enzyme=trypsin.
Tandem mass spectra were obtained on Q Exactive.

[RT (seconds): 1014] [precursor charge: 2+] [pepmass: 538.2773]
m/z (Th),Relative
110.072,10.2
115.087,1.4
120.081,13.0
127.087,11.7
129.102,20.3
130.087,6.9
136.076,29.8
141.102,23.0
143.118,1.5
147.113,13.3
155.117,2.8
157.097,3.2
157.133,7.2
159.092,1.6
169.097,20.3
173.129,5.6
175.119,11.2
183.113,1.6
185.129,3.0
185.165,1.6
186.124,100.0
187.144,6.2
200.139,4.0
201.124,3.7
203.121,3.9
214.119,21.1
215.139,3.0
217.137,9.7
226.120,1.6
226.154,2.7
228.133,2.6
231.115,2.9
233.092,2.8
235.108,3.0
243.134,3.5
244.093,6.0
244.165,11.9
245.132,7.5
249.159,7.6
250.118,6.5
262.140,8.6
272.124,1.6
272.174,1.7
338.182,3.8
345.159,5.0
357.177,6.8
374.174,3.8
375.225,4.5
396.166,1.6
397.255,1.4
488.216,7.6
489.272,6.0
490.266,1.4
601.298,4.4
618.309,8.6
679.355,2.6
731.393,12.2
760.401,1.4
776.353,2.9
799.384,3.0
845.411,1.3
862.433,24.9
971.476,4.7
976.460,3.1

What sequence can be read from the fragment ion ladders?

The uncharged mass of the precursor at m/z 538.2773 (2+) is 1074.540 Da.

y series from the C-terminal end, starting value H2O + H+ (19.018):
y1 147.113: +128.095 = K
y2 262.140: +115.027 = D
y3 375.225: +113.085 = L/I
y4 489.272: +114.047 = N
y5 618.309: +129.037 = E
y6 731.393: +113.084 = L/I
y7 862.433: +131.040 = M
Remainder from the last y ion to MH+: 213.11 = a gap that fits G + R, or N + V (order open)

Stepping through the b ions from the N-terminus, beginning from a proton (1.007):
b2 214.119: +213.112 = a gap that fits G + R, or N + V (order open)
b3 345.159: +131.040 = M

That gives [213.112]MLENLDK; these steps do not settle the rest. L is written for L/I.

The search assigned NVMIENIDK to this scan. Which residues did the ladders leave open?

NV weighs 213.111, for the gap of 213.112.
Total: 1074.538 Da calculated, 1074.540 Da from the precursor.

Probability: 0.99
Annotated peaks:
y1-H2O	129.102
y1-NH3	130.087
y1	147.113
a2	186.124
int. NI-CO	200.139
int. VM-CO	203.121
b2	214.119
int. IE-CO	215.139
int. MI-CO	217.137
int. NI	228.133
int. VM	231.115
int. IE	243.134
int. EN	244.093
int. MI	245.132
y2	262.140
b3	345.159
int. IEN	357.177
int. MIE	374.174
y3	375.225
int. MIEN	488.216
y4	489.272
y5	618.309
y6	731.393
y7-NH3	845.411
y7	862.433